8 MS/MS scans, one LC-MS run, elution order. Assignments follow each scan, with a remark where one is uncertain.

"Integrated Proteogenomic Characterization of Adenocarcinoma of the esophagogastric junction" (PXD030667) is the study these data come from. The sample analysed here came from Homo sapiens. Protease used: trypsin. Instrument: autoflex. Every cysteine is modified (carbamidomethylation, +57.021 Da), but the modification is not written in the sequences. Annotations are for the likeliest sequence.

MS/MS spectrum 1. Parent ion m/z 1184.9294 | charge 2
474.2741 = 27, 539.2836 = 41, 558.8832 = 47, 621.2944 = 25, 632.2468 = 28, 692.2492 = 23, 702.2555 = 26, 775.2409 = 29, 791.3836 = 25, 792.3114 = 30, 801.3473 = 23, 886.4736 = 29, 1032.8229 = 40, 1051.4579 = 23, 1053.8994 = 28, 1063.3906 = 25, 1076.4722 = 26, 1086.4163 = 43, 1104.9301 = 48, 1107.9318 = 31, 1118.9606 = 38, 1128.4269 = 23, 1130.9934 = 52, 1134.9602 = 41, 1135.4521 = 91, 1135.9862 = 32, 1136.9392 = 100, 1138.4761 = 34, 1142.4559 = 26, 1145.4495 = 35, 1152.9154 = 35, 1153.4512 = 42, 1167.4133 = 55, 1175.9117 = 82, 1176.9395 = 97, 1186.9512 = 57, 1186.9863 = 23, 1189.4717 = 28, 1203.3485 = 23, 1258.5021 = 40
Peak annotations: 621.2944 -> y5, 632.2468 -> b5, 702.2555 -> b6-NH3, 1032.8229 -> b18-NH3(2+), 1051.4579 -> y9, 1152.9154 -> parent-CH4SO(2+), 1175.9117 -> parent-H2O(2+), 1203.3485 -> b10
Best hit: EEGRCSSS(+79.97)DDDTDVDM(+15.99)EGLR
Match probability: 0.35
Alternatives: EEGRCSS(+79.97)SDDDTDVDM(+15.99)EGLR [0.25]; EEGRCS(+79.97)SSDDDTDVDM(+15.99)EGLR [0.25]
The peaks do not settle the modification site.

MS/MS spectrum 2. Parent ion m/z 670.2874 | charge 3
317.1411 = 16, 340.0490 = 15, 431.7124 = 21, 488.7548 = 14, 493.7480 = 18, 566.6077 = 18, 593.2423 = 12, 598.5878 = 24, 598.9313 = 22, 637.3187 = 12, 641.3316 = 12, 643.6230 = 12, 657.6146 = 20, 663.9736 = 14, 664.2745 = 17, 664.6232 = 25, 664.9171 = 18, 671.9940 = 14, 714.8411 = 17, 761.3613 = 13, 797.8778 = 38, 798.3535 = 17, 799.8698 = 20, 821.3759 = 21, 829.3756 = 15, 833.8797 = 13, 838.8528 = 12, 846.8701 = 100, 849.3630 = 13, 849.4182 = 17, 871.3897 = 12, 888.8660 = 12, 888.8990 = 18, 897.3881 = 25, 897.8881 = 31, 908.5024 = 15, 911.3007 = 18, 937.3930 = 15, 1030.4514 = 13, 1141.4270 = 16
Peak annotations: 317.1411 -> b3, 664.6232 -> parent-NH3(3+), 714.8411 -> y12(2+), 797.8778 -> y14-H3PO4(2+), 798.3535 -> y13(2+), 846.8701 -> y14(2+), 888.8660 -> y15-NH3(2+), 897.3881 -> y15(2+), 897.8881 -> y15(2+) isotope, 1030.4514 -> y8
Best hit: SQTPS(+79.97)PSTLNIDHM(+15.99)EQK
Match probability: 0.85
Alternatives: anything else [0.15]
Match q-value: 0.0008

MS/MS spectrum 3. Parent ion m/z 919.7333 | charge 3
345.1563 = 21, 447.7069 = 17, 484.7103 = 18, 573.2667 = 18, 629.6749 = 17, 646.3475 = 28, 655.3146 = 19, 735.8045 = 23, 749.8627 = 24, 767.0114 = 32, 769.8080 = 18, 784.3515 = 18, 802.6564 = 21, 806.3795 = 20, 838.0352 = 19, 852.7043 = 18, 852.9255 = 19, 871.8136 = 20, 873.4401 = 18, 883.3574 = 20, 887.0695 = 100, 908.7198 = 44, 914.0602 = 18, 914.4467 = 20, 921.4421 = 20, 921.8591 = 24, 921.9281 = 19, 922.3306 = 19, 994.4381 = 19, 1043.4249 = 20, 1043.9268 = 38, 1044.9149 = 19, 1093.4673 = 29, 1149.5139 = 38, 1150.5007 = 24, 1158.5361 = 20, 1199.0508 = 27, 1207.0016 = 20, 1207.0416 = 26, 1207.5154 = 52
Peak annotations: 345.1563 -> b3, 573.2667 -> b5, 646.3475 -> y5, 655.3146 -> b6-NH3, 749.8627 -> b13(2+), 838.0352 -> y21(3+), 887.0695 -> parent-H3PO4(3+), 914.0602 -> parent-NH3(3+), 994.4381 -> y17-H3PO4(2+), 1043.4249 -> y17(2+), 1043.9268 -> y17(2+) isotope, 1149.5139 -> y19(2+), 1207.0416 -> y20(2+)
Best hit: NMVDLVNTHHLHSSS(+79.97)DDEDDRLK
Match probability: 0.40
Alternatives: NMVDLVNTHHLHSS(+79.97)SDDEDDRLK [0.25]; NMVDLVNTHHLHS(+79.97)SSDDEDDRLK [0.20]; anything else [0.15]
The peaks do not settle the modification site.

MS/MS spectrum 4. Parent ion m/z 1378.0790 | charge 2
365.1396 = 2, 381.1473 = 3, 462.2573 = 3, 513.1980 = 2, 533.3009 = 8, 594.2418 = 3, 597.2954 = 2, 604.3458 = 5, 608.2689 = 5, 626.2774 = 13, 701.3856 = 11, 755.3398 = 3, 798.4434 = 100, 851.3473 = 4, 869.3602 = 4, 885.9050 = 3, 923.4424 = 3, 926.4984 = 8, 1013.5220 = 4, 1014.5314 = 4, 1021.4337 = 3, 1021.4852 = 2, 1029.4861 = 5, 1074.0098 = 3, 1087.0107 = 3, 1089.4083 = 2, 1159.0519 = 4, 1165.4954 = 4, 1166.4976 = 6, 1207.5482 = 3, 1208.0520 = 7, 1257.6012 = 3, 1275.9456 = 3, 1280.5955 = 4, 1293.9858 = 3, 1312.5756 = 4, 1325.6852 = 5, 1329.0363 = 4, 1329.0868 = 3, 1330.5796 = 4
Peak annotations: 462.2573 -> y4, 513.1980 -> b5, 533.3009 -> y5, 604.3458 -> y6, 701.3856 -> y7, 798.4434 -> y8, 869.3602 -> b9-H3PO4, 885.9050 -> y17-H2O(2+), 926.4984 -> y9, 1013.5220 -> y10, 1014.5314 -> y10 isotope, 1029.4861 -> y20-H3PO4(2+), 1165.4954 -> b12-H3PO4, 1207.5482 -> y24-H3PO4(2+), 1208.0520 -> y24-H3PO4(2+) isotope, 1325.6852 -> y13, 1329.0868 -> parent-H3PO4(2+)
Best hit: DQPDGSSLS(+79.97)PAQS(+79.97)PSQSQPPAASSLR
Match probability: 0.40
Alternatives: DQPDGSS(+79.97)LSPAQS(+79.97)PSQSQPPAASSLR [0.25]; DQPDGS(+79.97)SLSPAQS(+79.97)PSQSQPPAASSLR [0.15]; DQPDGSSLSPAQS(+79.97)PS(+79.97)QSQPPAASSLR [0.05]; anything else [0.15]
The peaks do not settle the modification site.

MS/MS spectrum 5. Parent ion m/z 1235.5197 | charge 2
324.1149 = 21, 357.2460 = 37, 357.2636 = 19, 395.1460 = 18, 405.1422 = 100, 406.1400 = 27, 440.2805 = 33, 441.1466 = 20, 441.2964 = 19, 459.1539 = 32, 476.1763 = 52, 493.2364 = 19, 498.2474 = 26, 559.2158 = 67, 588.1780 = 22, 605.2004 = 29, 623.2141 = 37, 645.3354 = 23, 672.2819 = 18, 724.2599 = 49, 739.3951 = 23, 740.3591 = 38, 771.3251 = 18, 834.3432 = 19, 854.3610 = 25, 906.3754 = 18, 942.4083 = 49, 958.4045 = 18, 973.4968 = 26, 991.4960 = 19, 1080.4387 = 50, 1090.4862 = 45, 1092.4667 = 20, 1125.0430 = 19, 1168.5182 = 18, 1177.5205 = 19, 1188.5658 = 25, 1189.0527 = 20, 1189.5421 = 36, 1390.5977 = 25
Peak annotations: 357.2460 -> y3, 405.1422 -> b3, 440.2805 -> y4-H3PO4, 459.1539 -> b4-NH3, 476.1763 -> b4, 559.2158 -> b5-CH4SO, 605.2004 -> b5-H2O, 623.2141 -> b5, 724.2599 -> b6, 740.3591 -> y6, 942.4083 -> y8, 991.4960 -> y9-H3PO4, 1080.4387 -> b9, 1188.5658 -> y10, 1390.5977 -> y12
Best hit: M(+15.99)QEAM(+15.99)TQEVSDVFSDTTT(+79.97)PIK
Match probability: 0.95
Alternatives: none close

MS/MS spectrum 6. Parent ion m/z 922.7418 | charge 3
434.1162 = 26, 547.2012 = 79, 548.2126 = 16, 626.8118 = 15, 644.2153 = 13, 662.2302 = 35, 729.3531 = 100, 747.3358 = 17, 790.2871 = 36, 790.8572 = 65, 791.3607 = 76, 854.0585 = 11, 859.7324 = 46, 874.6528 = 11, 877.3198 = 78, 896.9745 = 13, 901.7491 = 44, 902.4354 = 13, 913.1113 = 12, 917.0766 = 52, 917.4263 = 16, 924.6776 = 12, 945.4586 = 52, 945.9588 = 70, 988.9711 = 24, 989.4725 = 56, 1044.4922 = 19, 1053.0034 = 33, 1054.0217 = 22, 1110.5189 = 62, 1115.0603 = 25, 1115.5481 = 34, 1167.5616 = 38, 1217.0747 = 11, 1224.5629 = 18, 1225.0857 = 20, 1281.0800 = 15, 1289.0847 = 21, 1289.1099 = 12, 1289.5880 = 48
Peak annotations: 434.1162 -> b3, 547.2012 -> b4, 644.2153 -> b5-H2O, 662.2302 -> b5, 747.3358 -> y13(2+), 790.2871 -> b6, 790.8572 -> y14(2+), 791.3607 -> y14(2+) isotope, 859.7324 -> y23(3+), 877.3198 -> b7, 917.0766 -> parent-NH3(3+), 945.4586 -> y17(2+), 945.9588 -> y17(2+) isotope, 988.9711 -> y18(2+), 989.4725 -> y18(2+) isotope, 1044.4922 -> y19-NH3(2+), 1053.0034 -> y19(2+), 1110.5189 -> y20(2+), 1224.5629 -> y22(2+), 1289.0847 -> y23(2+), 1289.5880 -> y23(2+) isotope
Best hit: (+42.01)-M(+15.99)EDLDQSPLVSSSDS(+79.97)PPRPQPAFK
Match probability: 0.65
Alternatives: (+42.01)-M(+15.99)EDLDQSPLVSSS(+79.97)DSPPRPQPAFK [0.15]; (+42.01)-M(+15.99)EDLDQSPLVSS(+79.97)SDSPPRPQPAFK [0.10]; anything else [0.10]
The peaks do not settle the modification site.

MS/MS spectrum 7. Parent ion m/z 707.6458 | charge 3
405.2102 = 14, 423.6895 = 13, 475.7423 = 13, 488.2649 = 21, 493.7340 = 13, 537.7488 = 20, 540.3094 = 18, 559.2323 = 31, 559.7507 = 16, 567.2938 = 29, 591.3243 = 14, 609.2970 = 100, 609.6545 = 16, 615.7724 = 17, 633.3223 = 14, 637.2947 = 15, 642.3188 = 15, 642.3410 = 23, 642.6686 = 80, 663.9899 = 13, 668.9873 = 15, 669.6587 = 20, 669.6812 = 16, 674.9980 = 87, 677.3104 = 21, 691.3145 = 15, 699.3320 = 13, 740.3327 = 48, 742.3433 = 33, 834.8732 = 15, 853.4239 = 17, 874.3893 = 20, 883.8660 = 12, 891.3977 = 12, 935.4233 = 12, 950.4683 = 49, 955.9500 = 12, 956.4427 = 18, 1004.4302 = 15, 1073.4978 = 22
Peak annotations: 405.2102 -> y4, 475.7423 -> y9(2+), 493.7340 -> b10-H2O(2+), 540.3094 -> b6, 559.2323 -> y10(2+), 609.2970 -> y6, 615.7724 -> y11(2+), 642.3188 -> b13-H3PO4(2+), 674.9980 -> parent-H3PO4(3+), 691.3145 -> b13(2+), 740.3327 -> y7, 742.3433 -> y14-H3PO4(2+), 853.4239 -> y8, 891.3977 -> b9, 950.4683 -> y9, 1004.4302 -> y19(2+), 1073.4978 -> b11-H3PO4
Best hit: LGGKPSS(+79.97)PSLS(+79.97)PLMGFGSNK
Match probability: 0.65
Alternatives: LGGKPSS(+79.97)PS(+79.97)LSPLMGFGSNK [0.10]; LGGKPSSPS(+79.97)LS(+79.97)PLMGFGSNK [0.05]; anything else [0.20]
The peaks do not settle the modification site.

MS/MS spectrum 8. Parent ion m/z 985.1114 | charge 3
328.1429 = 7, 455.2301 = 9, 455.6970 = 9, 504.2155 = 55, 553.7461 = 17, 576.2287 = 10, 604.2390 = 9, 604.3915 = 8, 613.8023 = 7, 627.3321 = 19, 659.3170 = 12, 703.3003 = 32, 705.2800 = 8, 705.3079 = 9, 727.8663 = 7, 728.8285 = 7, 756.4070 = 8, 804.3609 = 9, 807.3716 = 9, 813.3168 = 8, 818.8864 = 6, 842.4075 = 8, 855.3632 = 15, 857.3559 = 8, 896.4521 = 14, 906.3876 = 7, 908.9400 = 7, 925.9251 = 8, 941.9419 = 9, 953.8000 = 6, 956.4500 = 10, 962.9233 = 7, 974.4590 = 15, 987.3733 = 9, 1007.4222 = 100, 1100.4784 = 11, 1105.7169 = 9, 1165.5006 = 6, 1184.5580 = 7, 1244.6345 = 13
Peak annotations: 455.2301 -> y9-H3PO4(2+), 504.2155 -> y9(2+), 553.7461 -> y10(2+), 604.2390 -> int PES(+79.97)PI, 627.3321 -> b6, 703.3003 -> int PES(+79.97)PIV, 813.3168 -> y7, 855.3632 -> y15(2+), 941.9419 -> y18-H3PO4(2+), 1007.4222 -> y9
Best hit: EAEALLQSMGLTPES(+79.97)PIVPPPMS(+79.97)PSSK
Match probability: 0.65
Alternatives: EAEALLQSMGLTPES(+79.97)PIVPPPMSPS(+79.97)SK [0.10]; EAEALLQSMGLTPES(+79.97)PIVPPPMSPSS(+79.97)K [0.10]
The peaks do not settle the modification site.